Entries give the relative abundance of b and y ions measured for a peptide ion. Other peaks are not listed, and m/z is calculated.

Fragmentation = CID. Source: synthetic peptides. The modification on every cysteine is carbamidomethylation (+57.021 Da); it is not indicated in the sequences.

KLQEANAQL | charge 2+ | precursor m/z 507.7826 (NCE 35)
mz = 242.186; abundance = 11; annotation = b2
mz = 250.147; abundance = 1; annotation = b4(2+)
mz = 260.160; abundance = 13; annotation = y2
mz = 331.198; abundance = 15; annotation = y3
mz = 342.687; abundance = 2; annotation = b6(2+)
mz = 370.245; abundance = 20; annotation = b3
mz = 378.206; abundance = 30; annotation = b7(2+)
mz = 442.235; abundance = 100; annotation = b8(2+)
mz = 445.241; abundance = 12; annotation = y4
mz = 499.287; abundance = 84; annotation = b4
mz = 516.278; abundance = 3; annotation = y5
mz = 570.325; abundance = 22; annotation = b5
mz = 645.320; abundance = 10; annotation = y6
mz = 684.367; abundance = 29; annotation = b6
mz = 755.405; abundance = 28; annotation = b7
mz = 773.379; abundance = 4; annotation = y7
mz = 883.463; abundance = 32; annotation = b8
mz = 886.463; abundance = 1; annotation = y8

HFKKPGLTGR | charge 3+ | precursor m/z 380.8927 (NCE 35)
mz = 143.071; abundance = 1; annotation = b2(2+)
mz = 167.098; abundance = 1; annotation = y3(2+)
mz = 175.119; abundance = 6; annotation = y1
mz = 207.118; abundance = 1; annotation = b3(2+)
mz = 232.140; abundance = 6; annotation = y2
mz = 252.150; abundance = 1; annotation = y5(2+)
mz = 271.166; abundance = 14; annotation = b4(2+)
mz = 285.135; abundance = 49; annotation = b2
mz = 300.677; abundance = 90; annotation = y6(2+)
mz = 319.692; abundance = 8; annotation = b5(2+)
mz = 333.188; abundance = 26; annotation = y3
mz = 348.203; abundance = 10; annotation = b6(2+)
mz = 364.724; abundance = 26; annotation = y7(2+)
mz = 404.745; abundance = 17; annotation = b7(2+)
mz = 413.230; abundance = 11; annotation = b3
mz = 428.772; abundance = 42; annotation = y8(2+)
mz = 446.272; abundance = 21; annotation = y4
mz = 455.269; abundance = 5; annotation = b8(2+)
mz = 483.780; abundance = 4; annotation = b9(2+)
mz = 502.306; abundance = 100; annotation = y9(2+)
mz = 503.294; abundance = 46; annotation = y5
mz = 541.325; abundance = 13; annotation = b4
mz = 600.346; abundance = 74; annotation = y6
mz = 638.377; abundance = 1; annotation = b5
mz = 695.399; abundance = 1; annotation = b6
mz = 728.441; abundance = 12; annotation = y7
mz = 808.483; abundance = 1; annotation = b7
mz = 856.536; abundance = 1; annotation = y8

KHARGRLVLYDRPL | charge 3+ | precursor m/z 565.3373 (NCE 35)
mz = 169.103; abundance = 1; annotation = b3(2+)
mz = 193.132; abundance = 1; annotation = y3(2+)
mz = 229.155; abundance = 20; annotation = y2
mz = 247.153; abundance = 12; annotation = b4(2+)
mz = 266.161; abundance = 2; annotation = b2
mz = 332.177; abundance = 3; annotation = y5(2+)
mz = 337.198; abundance = 4; annotation = b3
mz = 353.715; abundance = 26; annotation = b6(2+)
mz = 385.256; abundance = 47; annotation = y3
mz = 388.719; abundance = 4; annotation = y6(2+)
mz = 410.257; abundance = 7; annotation = b7(2+)
mz = 438.253; abundance = 5; annotation = y7(2+)
mz = 459.791; abundance = 10; annotation = b8(2+)
mz = 493.299; abundance = 10; annotation = b4
mz = 500.283; abundance = 47; annotation = y4
mz = 516.333; abundance = 55; annotation = b9(2+)
mz = 550.321; abundance = 15; annotation = b5
mz = 597.865; abundance = 12; annotation = b10(2+)
mz = 601.356; abundance = 30; annotation = y10(2+)
mz = 655.378; abundance = 100; annotation = b11(2+)
mz = 663.346; abundance = 36; annotation = y5
mz = 679.407; abundance = 4; annotation = y11(2+)
mz = 706.422; abundance = 53; annotation = b6
mz = 714.925; abundance = 13; annotation = y12(2+)
mz = 733.429; abundance = 19; annotation = b12(2+)
mz = 776.430; abundance = 36; annotation = y6
mz = 781.955; abundance = 43; annotation = b13(2+)
mz = 783.455; abundance = 72; annotation = y13(2+)
mz = 819.506; abundance = 1; annotation = b7
mz = 875.499; abundance = 13; annotation = y7
mz = 918.574; abundance = 1; annotation = b8
mz = 988.583; abundance = 14; annotation = y8
mz = 1031.658; abundance = 1; annotation = b9
mz = 1194.722; abundance = 1; annotation = b10
mz = 1309.749; abundance = 1; annotation = b11

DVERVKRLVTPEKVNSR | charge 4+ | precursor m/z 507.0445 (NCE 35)
mz = 175.119; abundance = 6; annotation = y1
mz = 201.791; abundance = 1; annotation = y5(3+)
mz = 215.103; abundance = 2; annotation = b2
mz = 238.135; abundance = 5; annotation = y4(2+)
mz = 243.141; abundance = 1; annotation = b6(3+)
mz = 244.805; abundance = 4; annotation = y6(3+)
mz = 262.151; abundance = 4; annotation = y2
mz = 277.156; abundance = 1; annotation = y7(3+)
mz = 295.175; abundance = 1; annotation = b7(3+)
mz = 300.161; abundance = 1; annotation = b5(2+)
mz = 302.182; abundance = 9; annotation = y5(2+)
mz = 332.870; abundance = 1; annotation = b8(3+)
mz = 344.145; abundance = 2; annotation = b3
mz = 364.208; abundance = 1; annotation = b6(2+)
mz = 365.893; abundance = 1; annotation = b9(3+)
mz = 366.704; abundance = 1; annotation = y6(2+)
mz = 376.194; abundance = 44; annotation = y3
mz = 381.556; abundance = 1; annotation = y10(3+)
mz = 399.575; abundance = 3; annotation = b10(3+)
mz = 415.230; abundance = 6; annotation = y7(2+)
mz = 431.926; abundance = 12; annotation = b11(3+)
mz = 433.589; abundance = 4; annotation = y11(3+)
mz = 442.259; abundance = 7; annotation = b7(2+)
mz = 465.754; abundance = 12; annotation = y8(2+)
mz = 474.940; abundance = 72; annotation = b12(3+)
mz = 475.262; abundance = 72; annotation = y4
mz = 476.288; abundance = 20; annotation = y12(3+)
mz = 498.801; abundance = 46; annotation = b8(2+)
mz = 500.246; abundance = 2; annotation = b4
mz = 509.311; abundance = 1; annotation = y13(3+)
mz = 550.661; abundance = 33; annotation = b14(3+)
mz = 571.830; abundance = 5; annotation = y10(2+)
mz = 588.676; abundance = 2; annotation = b15(3+)
mz = 598.859; abundance = 20; annotation = b10(2+)
mz = 599.315; abundance = 20; annotation = b5
mz = 603.357; abundance = 17; annotation = y5
mz = 604.359; abundance = 10; annotation = y15(3+)
mz = 617.686; abundance = 2; annotation = b16(3+)
mz = 637.381; abundance = 7; annotation = y16(3+)
mz = 647.385; abundance = 3; annotation = b11(2+)
mz = 649.881; abundance = 2; annotation = y11(2+)
mz = 711.907; abundance = 100; annotation = b12(2+)
mz = 727.410; abundance = 1; annotation = b6
mz = 732.400; abundance = 4; annotation = y6
mz = 763.462; abundance = 1; annotation = y13(2+)
mz = 775.954; abundance = 38; annotation = b13(2+)
mz = 825.489; abundance = 1; annotation = b14(2+)
mz = 829.453; abundance = 1; annotation = y7
mz = 841.513; abundance = 1; annotation = y14(2+)
mz = 882.510; abundance = 1; annotation = b15(2+)
mz = 883.511; abundance = 1; annotation = b7
mz = 926.026; abundance = 1; annotation = b16(2+)
mz = 930.500; abundance = 1; annotation = y8
mz = 955.568; abundance = 1; annotation = y16(2+)
mz = 1029.569; abundance = 1; annotation = y9
mz = 1095.663; abundance = 1; annotation = b9
mz = 1142.653; abundance = 1; annotation = y10

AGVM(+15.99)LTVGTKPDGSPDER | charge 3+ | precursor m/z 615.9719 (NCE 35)
mz = 175.119; abundance = 1; annotation = y1
mz = 210.098; abundance = 1; annotation = y3(2+)
mz = 228.134; abundance = 5; annotation = b3
mz = 258.624; abundance = 1; annotation = y4(2+)
mz = 302.140; abundance = 1; annotation = y5(2+)
mz = 304.162; abundance = 44; annotation = y2
mz = 375.170; abundance = 13; annotation = b4
mz = 388.164; abundance = 1; annotation = y7(2+)
mz = 419.188; abundance = 1; annotation = y3
mz = 436.691; abundance = 28; annotation = y8(2+)
mz = 488.254; abundance = 19; annotation = b5
mz = 500.738; abundance = 27; annotation = y9(2+)
mz = 516.241; abundance = 6; annotation = y4
mz = 536.297; abundance = 1; annotation = b11(2+)
mz = 551.262; abundance = 11; annotation = y10(2+)
mz = 579.773; abundance = 56; annotation = y11(2+)
mz = 589.301; abundance = 13; annotation = b6
mz = 593.810; abundance = 2; annotation = b12(2+)
mz = 603.273; abundance = 5; annotation = y5
mz = 622.321; abundance = 1; annotation = b13(2+)
mz = 629.307; abundance = 37; annotation = y12(2+)
mz = 660.295; abundance = 12; annotation = y6
mz = 665.837; abundance = 4; annotation = b14(2+)
mz = 679.831; abundance = 100; annotation = y13(2+)
mz = 688.370; abundance = 11; annotation = b7
mz = 714.364; abundance = 1; annotation = b15(2+)
mz = 736.373; abundance = 77; annotation = y14(2+)
mz = 745.391; abundance = 5; annotation = b8
mz = 771.877; abundance = 23; annotation = b16(2+)
mz = 775.322; abundance = 5; annotation = y7
mz = 809.891; abundance = 89; annotation = y15(2+)
mz = 836.398; abundance = 1; annotation = b17(2+)
mz = 846.439; abundance = 8; annotation = b9
mz = 859.425; abundance = 5; annotation = y16(2+)
mz = 872.374; abundance = 38; annotation = y8
mz = 887.936; abundance = 4; annotation = y17(2+)
mz = 974.534; abundance = 12; annotation = b10
mz = 1000.469; abundance = 1; annotation = y9
mz = 1071.587; abundance = 1; annotation = b11
mz = 1101.517; abundance = 1; annotation = y10
mz = 1158.539; abundance = 1; annotation = y11
mz = 1186.614; abundance = 1; annotation = b12
mz = 1243.635; abundance = 1; annotation = b13
mz = 1257.607; abundance = 1; annotation = y12
mz = 1330.667; abundance = 1; annotation = b14

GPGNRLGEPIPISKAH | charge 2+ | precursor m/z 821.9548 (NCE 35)
mz = 355.209; abundance = 3; annotation = y3
mz = 442.241; abundance = 12; annotation = y4
mz = 482.247; abundance = 4; annotation = b5
mz = 496.270; abundance = 1; annotation = b10(2+)
mz = 496.282; abundance = 1; annotation = y9(2+)
mz = 544.796; abundance = 5; annotation = b11(2+)
mz = 555.325; abundance = 1; annotation = y5
mz = 581.335; abundance = 1; annotation = y11(2+)
mz = 595.331; abundance = 5; annotation = b6
mz = 601.338; abundance = 7; annotation = b12(2+)
mz = 644.854; abundance = 5; annotation = b13(2+)
mz = 652.353; abundance = 50; annotation = b7
mz = 652.378; abundance = 50; annotation = y6
mz = 659.385; abundance = 2; annotation = y12(2+)
mz = 708.902; abundance = 12; annotation = b14(2+)
mz = 716.407; abundance = 4; annotation = y13(2+)
mz = 744.420; abundance = 85; annotation = b15(2+)
mz = 744.918; abundance = 75; annotation = y14(2+)
mz = 765.462; abundance = 3; annotation = y7
mz = 781.395; abundance = 41; annotation = b8
mz = 793.444; abundance = 5; annotation = y15(2+)
mz = 862.515; abundance = 20; annotation = y8
mz = 878.448; abundance = 2; annotation = b9
mz = 991.532; abundance = 100; annotation = b10
mz = 991.557; abundance = 100; annotation = y9
mz = 1048.579; abundance = 6; annotation = y10
mz = 1088.585; abundance = 2; annotation = b11
mz = 1161.663; abundance = 4; annotation = y11
mz = 1201.669; abundance = 27; annotation = b12
mz = 1288.701; abundance = 8; annotation = b13
mz = 1317.764; abundance = 1; annotation = y12
mz = 1416.796; abundance = 20; annotation = b14
mz = 1487.833; abundance = 19; annotation = b15
mz = 1488.828; abundance = 12; annotation = y14

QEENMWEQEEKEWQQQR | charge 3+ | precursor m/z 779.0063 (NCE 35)
mz = 258.108; abundance = 33; annotation = b2
mz = 280.151; abundance = 1; annotation = y4(2+)
mz = 303.178; abundance = 12; annotation = y2
mz = 373.191; abundance = 9; annotation = y5(2+)
mz = 387.151; abundance = 15; annotation = b3
mz = 431.236; abundance = 16; annotation = y3
mz = 501.194; abundance = 8; annotation = b4
mz = 501.759; abundance = 8; annotation = y7(2+)
mz = 559.295; abundance = 26; annotation = y4
mz = 566.281; abundance = 31; annotation = y8(2+)
mz = 630.802; abundance = 16; annotation = y9(2+)
mz = 632.234; abundance = 17; annotation = b5
mz = 694.831; abundance = 25; annotation = y10(2+)
mz = 731.301; abundance = 12; annotation = b11(2+)
mz = 745.374; abundance = 40; annotation = y5
mz = 759.353; abundance = 61; annotation = y11(2+)
mz = 818.314; abundance = 2; annotation = b6
mz = 852.392; abundance = 100; annotation = y12(2+)
mz = 874.417; abundance = 13; annotation = y6
mz = 888.862; abundance = 12; annotation = b13(2+)
mz = 947.356; abundance = 4; annotation = b7
mz = 952.891; abundance = 3; annotation = b14(2+)
mz = 974.934; abundance = 39; annotation = y14(2+)
mz = 1002.512; abundance = 8; annotation = y7
mz = 1016.921; abundance = 3; annotation = b15(2+)
mz = 1039.455; abundance = 58; annotation = y15(2+)
mz = 1075.415; abundance = 1; annotation = b8
mz = 1080.950; abundance = 5; annotation = b16(2+)
mz = 1103.977; abundance = 11; annotation = y16(2+)
mz = 1131.554; abundance = 7; annotation = y8
mz = 1260.597; abundance = 1; annotation = y9
mz = 1333.500; abundance = 3; annotation = b10

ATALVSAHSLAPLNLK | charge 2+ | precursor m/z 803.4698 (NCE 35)
mz = 244.129; abundance = 1; annotation = b3
mz = 260.197; abundance = 2; annotation = y2
mz = 357.213; abundance = 10; annotation = b4
mz = 374.240; abundance = 6; annotation = y3
mz = 376.208; abundance = 1; annotation = b8(2+)
mz = 428.269; abundance = 3; annotation = y8(2+)
mz = 456.282; abundance = 6; annotation = b5
mz = 476.267; abundance = 1; annotation = b10(2+)
mz = 487.324; abundance = 4; annotation = y4
mz = 511.785; abundance = 1; annotation = b11(2+)
mz = 532.317; abundance = 1; annotation = y10(2+)
mz = 543.314; abundance = 2; annotation = b6
mz = 560.311; abundance = 1; annotation = b12(2+)
mz = 575.833; abundance = 6; annotation = y11(2+)
mz = 584.377; abundance = 85; annotation = y5
mz = 614.351; abundance = 4; annotation = b7
mz = 616.854; abundance = 2; annotation = b13(2+)
mz = 625.367; abundance = 10; annotation = y12(2+)
mz = 655.414; abundance = 33; annotation = y6
mz = 673.875; abundance = 4; annotation = b14(2+)
mz = 681.909; abundance = 8; annotation = y13(2+)
mz = 730.417; abundance = 12; annotation = b15(2+)
mz = 751.410; abundance = 22; annotation = b8
mz = 767.951; abundance = 4; annotation = y15(2+)
mz = 768.498; abundance = 17; annotation = y7
mz = 838.442; abundance = 14; annotation = b9
mz = 855.530; abundance = 42; annotation = y8
mz = 951.526; abundance = 23; annotation = b10
mz = 992.589; abundance = 57; annotation = y9
mz = 1022.563; abundance = 100; annotation = b11
mz = 1063.626; abundance = 22; annotation = y10
mz = 1119.616; abundance = 2; annotation = b12
mz = 1150.658; abundance = 67; annotation = y11
mz = 1232.700; abundance = 10; annotation = b13
mz = 1249.726; abundance = 16; annotation = y12
mz = 1346.743; abundance = 9; annotation = b14
mz = 1362.810; abundance = 2; annotation = y13
mz = 1433.848; abundance = 1; annotation = y14
mz = 1459.827; abundance = 7; annotation = b15